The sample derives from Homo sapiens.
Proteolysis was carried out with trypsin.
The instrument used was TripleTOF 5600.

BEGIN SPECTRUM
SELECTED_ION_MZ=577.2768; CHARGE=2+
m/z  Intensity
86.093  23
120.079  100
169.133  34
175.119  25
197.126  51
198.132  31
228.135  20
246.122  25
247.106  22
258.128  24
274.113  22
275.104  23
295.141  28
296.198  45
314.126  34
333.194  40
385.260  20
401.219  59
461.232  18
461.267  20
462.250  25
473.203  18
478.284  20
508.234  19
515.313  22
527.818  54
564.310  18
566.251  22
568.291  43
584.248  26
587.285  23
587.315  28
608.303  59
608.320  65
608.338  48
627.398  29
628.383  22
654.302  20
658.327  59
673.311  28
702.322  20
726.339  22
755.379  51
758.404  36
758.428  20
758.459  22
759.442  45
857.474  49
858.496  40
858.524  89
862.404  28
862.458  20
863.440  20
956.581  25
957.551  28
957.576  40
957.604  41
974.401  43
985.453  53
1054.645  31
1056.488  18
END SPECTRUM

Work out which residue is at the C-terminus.
It is arginine (R).

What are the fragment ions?
F immonium	120.079
y3	401.219
y5	658.327
y7	862.404
y1	175.119
b2-NH3	275.104
y4	587.285
b2-H2O	274.113

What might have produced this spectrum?
QYGFAWPER (0.99)

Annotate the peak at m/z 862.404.
Identity of m/z 862.404: y7 - the last 7 residues (GFAWPER), charge 1+.